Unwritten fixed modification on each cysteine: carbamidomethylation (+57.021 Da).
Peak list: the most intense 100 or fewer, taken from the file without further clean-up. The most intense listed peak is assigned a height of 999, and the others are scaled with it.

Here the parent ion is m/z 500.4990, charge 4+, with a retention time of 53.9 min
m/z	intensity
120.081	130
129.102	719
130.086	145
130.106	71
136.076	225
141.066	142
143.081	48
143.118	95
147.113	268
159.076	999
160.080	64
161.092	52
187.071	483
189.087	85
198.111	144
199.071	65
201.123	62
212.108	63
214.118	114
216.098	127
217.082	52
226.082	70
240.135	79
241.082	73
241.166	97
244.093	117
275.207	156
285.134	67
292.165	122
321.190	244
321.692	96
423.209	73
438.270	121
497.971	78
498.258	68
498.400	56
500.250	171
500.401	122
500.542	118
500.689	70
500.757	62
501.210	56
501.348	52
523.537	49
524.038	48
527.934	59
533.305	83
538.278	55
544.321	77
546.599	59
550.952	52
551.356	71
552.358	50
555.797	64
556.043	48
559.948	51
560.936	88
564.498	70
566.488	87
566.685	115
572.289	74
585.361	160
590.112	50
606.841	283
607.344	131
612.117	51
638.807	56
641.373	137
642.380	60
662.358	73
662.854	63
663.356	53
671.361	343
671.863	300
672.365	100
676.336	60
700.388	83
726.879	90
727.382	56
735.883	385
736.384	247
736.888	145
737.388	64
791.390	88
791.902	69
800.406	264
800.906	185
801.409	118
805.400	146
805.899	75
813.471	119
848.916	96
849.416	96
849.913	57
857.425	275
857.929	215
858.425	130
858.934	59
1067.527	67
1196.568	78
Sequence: DAVNEEEFRTQELYKK (0.99)
Modified residues: none; Formula: C87H135N23O31; Precursor error: -1.3 ppm; Share of listed intensity explained: 63%; Bonds covered: 11 of 15; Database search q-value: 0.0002; Organism: Trichoplusia ni; Neutral mass: 1997.967 Da
Fragment matches: {"147.113": "y1", "275.207": "y2", "438.270": "y3", "551.356": "y4", "533.305": "y8++", "606.841": "y9++", "671.361": "y10++", "735.883": "y11++", "800.406": "y12++", "857.425": "y13++", "187.071": "b2", "129.102": "y1-H2O", "130.086": "y1-NH3", "662.358": "y10-H2O++", "726.879": "y11-H2O++", "848.916": "y13-NH3++", "159.076": "a2", "214.118": "int VN", "216.098": "int NE-CO", "226.082": "int NE-H2O", "244.093": "int NE", "292.165": "int YK", "120.081": "Imm-F", "136.076": "Imm-Y", "130.106": "y1-H2O isotope", "160.080": "a2 isotope", "552.358": "y4 isotope", "607.344": "y9++ isotope", "662.854": "y10-H2O++ isotope", "663.356": "y10-H2O++ 2nd isotope", "671.863": "y10++ isotope", "672.365": "y10++ 2nd isotope", "727.382": "y11-H2O++ isotope", "736.384": "y11++ isotope", "736.888": "y11++ 2nd isotope", "737.388": "y11++ 3rd isotope", "800.906": "y12++ isotope", "801.409": "y12++ 2nd isotope", "849.416": "y13-NH3++ isotope", "849.913": "y13-NH3++ 2nd isotope", "857.929": "y13++ isotope", "858.425": "y13++ 2nd isotope", "858.934": "y13++ 3rd isotope"}

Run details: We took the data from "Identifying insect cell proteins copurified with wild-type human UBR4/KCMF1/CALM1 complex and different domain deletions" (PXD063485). The sample material stems from Trichoplusia ni. Sample details: strain: High Five cells; material: purified recombinant human UBR4/KCMF1/CALM1 complex with copurified insect proteins; extract: HisTrap affinity and size-exclusion purification. Proteins were digested with trypsin. Instrument and fragmentation method: Orbitrap Exploris 480, HCD.